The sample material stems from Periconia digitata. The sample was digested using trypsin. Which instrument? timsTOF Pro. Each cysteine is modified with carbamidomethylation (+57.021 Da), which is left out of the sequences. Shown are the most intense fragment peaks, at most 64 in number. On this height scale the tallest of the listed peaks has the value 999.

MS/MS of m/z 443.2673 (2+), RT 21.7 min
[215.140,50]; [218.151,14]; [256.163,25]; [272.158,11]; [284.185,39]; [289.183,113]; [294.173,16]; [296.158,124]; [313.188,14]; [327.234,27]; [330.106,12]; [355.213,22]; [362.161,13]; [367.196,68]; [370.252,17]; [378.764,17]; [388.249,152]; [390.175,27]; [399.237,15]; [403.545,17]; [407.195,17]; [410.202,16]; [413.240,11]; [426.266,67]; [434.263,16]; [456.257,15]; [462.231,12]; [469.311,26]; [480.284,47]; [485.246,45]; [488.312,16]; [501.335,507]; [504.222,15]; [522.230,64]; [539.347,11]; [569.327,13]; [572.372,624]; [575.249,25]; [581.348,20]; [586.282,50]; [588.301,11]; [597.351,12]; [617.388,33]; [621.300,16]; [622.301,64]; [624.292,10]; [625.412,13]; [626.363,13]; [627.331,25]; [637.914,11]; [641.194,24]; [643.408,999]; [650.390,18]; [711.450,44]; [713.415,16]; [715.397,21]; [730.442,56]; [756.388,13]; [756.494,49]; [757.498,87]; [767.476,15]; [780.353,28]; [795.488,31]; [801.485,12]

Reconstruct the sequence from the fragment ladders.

Since the precursor at m/z 443.2673 has charge 2+, its neutral mass is 884.520 Da.

Take water plus a proton (19.018) as the start and read the y series from the C-terminus:
y2 218.151: +199.133 = a gap, perhaps A + K
y3 289.183: +71.032 = A
y4 388.249: +99.066 = V
y5 501.335: +113.086 = L/I
y6 572.372: +71.037 = A
y7 643.408: +71.036 = A
y8 756.494: +113.086 = L/I
From the last y ion to the intact peptide (MH+): 129.03 = E

From these steps alone: ELAALVA[gap 199.133]. Mass does not tell L from I, so L stands for either.

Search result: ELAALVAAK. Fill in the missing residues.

199.133 = AK (calculated 199.132)
The peptide's calculated mass is 884.533 Da.

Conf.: confident
Ion assignments: 218.151 is y2, 289.183 is y3, 388.249 is y4, 501.335 is y5, 572.372 is y6, 643.408 is y7, 756.494 is y8, 597.351 is b6, 272.158 is y3-17, 296.158 is b3-18, 367.196 is b4-18, 480.284 is b5-18, 650.390 is b7-18, 215.140 is a2, 434.263 is prec-18^2, 256.163 is LAA internal